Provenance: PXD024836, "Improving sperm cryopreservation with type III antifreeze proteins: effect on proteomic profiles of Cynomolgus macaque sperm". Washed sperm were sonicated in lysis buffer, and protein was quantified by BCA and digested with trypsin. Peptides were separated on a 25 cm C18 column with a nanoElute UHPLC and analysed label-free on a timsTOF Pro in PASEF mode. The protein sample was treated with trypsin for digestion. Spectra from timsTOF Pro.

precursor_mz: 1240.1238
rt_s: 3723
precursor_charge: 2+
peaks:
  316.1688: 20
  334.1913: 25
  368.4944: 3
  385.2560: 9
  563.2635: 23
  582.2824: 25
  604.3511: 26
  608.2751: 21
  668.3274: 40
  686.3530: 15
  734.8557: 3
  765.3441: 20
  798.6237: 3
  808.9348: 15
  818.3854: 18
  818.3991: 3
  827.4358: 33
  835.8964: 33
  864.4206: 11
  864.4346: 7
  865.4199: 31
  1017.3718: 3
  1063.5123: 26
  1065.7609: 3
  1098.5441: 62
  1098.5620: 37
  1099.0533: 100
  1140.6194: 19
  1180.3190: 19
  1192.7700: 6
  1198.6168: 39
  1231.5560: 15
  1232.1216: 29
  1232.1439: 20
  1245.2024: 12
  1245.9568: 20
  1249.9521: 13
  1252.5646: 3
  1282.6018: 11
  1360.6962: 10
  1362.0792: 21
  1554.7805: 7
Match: GAGVPAFYTPTGYGTLVQEGGAPIR [50%]; else something else [50%]
Explained peaks:
- 385.2560: y3
- 827.4358: y8
- 1140.6194: y11
- 1360.6962: y13
- 864.4206: b9
- 1282.6018: b13